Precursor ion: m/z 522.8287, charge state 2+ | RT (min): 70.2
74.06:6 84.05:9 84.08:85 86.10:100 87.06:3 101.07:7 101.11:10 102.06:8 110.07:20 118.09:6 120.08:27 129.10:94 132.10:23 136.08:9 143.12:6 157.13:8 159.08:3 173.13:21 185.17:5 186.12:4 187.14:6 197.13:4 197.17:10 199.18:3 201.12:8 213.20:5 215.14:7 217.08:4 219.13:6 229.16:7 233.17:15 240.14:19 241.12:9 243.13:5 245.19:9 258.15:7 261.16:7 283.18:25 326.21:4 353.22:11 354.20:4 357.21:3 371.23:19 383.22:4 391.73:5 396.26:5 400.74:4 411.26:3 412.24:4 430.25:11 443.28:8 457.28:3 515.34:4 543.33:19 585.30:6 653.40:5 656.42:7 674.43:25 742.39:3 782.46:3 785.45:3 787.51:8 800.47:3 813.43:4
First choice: KELPGKFLL
How sure: 99%
Modified residues: none
Formula: C51H85N11O12
Theoretical neutral mass: 1043.6379 Da
Mass error: +4.7 ppm
Intensity explained: 58%
Bond coverage: 5 of 8
From protein: Transcription elongation factor SPT6 (SUPT6H, Q7KZ85)
Position in protein: 1466-1474
Order taken from the database: K1-E2, P4-K6
Labelled peaks: {"imm(E-H2O)": 84.05, "imm(K-NH3)": 84.08, "imm(L/I)": 86.10, "a1": 101.11, "imm(E)": 102.06, "imm(F)": 120.08, "y1": 132.10, "b2-H2O": 240.14, "b2-NH3": 241.12, "y2": 245.19, "b2": 258.15, "internal PGK": 283.18, "b3-H2O": 353.22, "b3-NH3": 354.20, "b3": 371.23, "b7-H2O++": 391.73, "internal LPGK": 396.26, "b7++": 400.74, "internal PGKF": 430.25, "b8++": 457.28, "internal PGKFL": 543.33, "b6": 653.40, "y6": 674.43, "b7-H2O": 782.46, "y7": 787.51, "b7": 800.47}

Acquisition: Source species: Homo sapiens. Conditions of this sample: strain: HAP1; material: cultured cells; extract: HLA class I immunopeptides (W6/32 immunoprecipitation). Enzyme: none (no digestion step). Instrument: Q Exactive HF; fragmentation: HCD.